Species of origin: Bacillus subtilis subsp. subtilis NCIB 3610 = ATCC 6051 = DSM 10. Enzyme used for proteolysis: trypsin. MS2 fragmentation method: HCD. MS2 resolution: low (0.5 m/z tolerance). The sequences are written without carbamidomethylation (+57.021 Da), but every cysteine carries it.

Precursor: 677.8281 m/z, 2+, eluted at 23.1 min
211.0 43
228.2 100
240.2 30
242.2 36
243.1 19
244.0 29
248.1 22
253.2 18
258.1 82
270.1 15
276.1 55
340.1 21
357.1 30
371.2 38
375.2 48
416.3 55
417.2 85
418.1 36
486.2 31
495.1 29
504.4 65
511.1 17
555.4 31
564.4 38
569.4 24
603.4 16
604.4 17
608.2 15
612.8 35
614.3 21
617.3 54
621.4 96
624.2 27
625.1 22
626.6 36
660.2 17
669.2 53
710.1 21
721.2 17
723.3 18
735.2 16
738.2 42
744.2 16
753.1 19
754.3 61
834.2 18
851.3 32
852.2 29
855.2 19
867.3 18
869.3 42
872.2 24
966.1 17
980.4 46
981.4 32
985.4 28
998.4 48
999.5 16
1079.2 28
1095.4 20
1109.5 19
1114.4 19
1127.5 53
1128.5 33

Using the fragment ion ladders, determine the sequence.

With m/z 677.8281 and charge 2+, the precursor has a neutral mass of 1353.642 Da.

Series: y; read from: C-terminus; start: water plus a proton (19.018):
y2 276.1: +257.1 = a gap that could be A + W, or C(+57.02) + P, or E + K/Q, or R + T
y3 375.2: +99.1 = V
y5 617.3: +242.1 = a gap that could be E + L/I, or K/Q + N
y6 754.3: +137.0 = H
y7 869.3: +115.0 = D
y8 998.4: +129.1 = E
y9 1127.5: +129.1 = E
From: last y ion; to: whole peptide (MH+); difference: 227.1 = a gap that could be A + R, or K/Q + V, or L/I + N

b-ion ladder, read starting at the N-terminus, from a single proton (1.007):
b2 228.2: +227.2 = a gap that could be A + R, or K/Q + V, or L/I + N
b3 357.1: +128.9 = E
b4 486.2: +129.1 = E
b6 738.2: +252.0 = a gap that could be D + H
b7 851.3: +113.1 = L/I
b8 980.4: +129.1 = E
Remaining mass between the last b ion and MH+ - H2O: 356.2 = a gap, not read here

These singly charged ions give only part of the sequence: (227.2 Da)EEDHLEV(257.1 Da). Leu and Ile weigh the same, so both are written L.

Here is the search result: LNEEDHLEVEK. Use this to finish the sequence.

227.2 = LN (calculated 227.127)
257.1 = EK (calculated 257.138)
Whole peptide: calculated 1353.641 Da, measured 1353.642.

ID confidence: firm, 99%
Assignments: 211.0 is b2-17, 228.2 is b2, 276.1 is y2, 340.1 is b3-17, 357.1 is b3, 375.2 is y3, 486.2 is b4, 564.4 is y9^2+, 617.3 is y5, 621.4 is y10^2+, 721.2 is b6-17, 738.2 is b6, 754.3 is y6, 834.2 is b7-17, 851.3 is b7, 869.3 is y7, 980.4 is b8, 981.4 is b8 13C, 998.4 is y8, 999.5 is y8 13C, 1127.5 is y9, 1128.5 is y9 13C